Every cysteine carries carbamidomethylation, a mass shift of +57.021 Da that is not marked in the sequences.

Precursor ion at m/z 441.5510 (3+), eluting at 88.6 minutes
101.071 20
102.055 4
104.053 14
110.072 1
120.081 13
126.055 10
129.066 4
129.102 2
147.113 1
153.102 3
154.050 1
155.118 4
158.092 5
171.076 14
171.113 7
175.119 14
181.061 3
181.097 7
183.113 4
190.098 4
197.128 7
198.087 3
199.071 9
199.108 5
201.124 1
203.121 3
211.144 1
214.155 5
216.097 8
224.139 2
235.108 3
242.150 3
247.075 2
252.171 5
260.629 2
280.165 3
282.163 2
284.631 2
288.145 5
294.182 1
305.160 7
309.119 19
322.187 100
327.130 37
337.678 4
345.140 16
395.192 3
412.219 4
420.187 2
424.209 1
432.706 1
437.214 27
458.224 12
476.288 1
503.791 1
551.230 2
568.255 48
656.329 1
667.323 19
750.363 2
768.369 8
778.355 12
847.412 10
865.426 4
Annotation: 101.071 [Imm-Q]; 102.055 [a1]; 104.053 [Imm-M]; 120.081 [Imm-F]; 158.092 [y1-NH3]; 171.113 [int. PT-CO]; 175.119 [y1]; 181.097 [int. PT-H2O]; 183.113 [int. TV-H2O]; 198.087 [int. SQ-H2O]; 199.071 [b2-H2O]; 199.108 [int. PT]; 201.124 [int. TV]; 211.144 [int. LP]; 214.155 [int. QL-CO]; 216.097 [int. SQ]; 242.150 [int. QL]; 247.075 [int. MD]; 284.631 [y4++]; 305.160 [y2-NH3]; 322.187 [y2]; 327.130 [b3-H2O]; 345.140 [b3]; 420.187 [y3-NH3]; 424.209 [y7-H2O++]; 437.214 [y3]; 458.224 [b4]; 551.230 [y4-NH3]; 568.255 [y4]; 656.329 [b6]; 667.323 [y5]; 750.363 [y6-H2O]; 768.369 [y6]; 847.412 [y7-H2O]; 865.426 [y7]
First choice: ESQLPTVMDFR, very strong
Modifications: none
Elemental formula: C57H91N15O19S
Theoretical neutral mass: 1321.6336 Da
Bonds covered: 8 of 10
From protein: Apolipoprotein B-100 (APOB, P04114)
Residues: 621-631
Order not fixed by the main ion series: E1-Q3

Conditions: The sample originates from Homo sapiens. Sample details: extract: depleted plasma, basic reversed-phase peptide fraction; fraction: 8. The proteins had been digested by trypsin. The peptide ions were fragmented by HCD.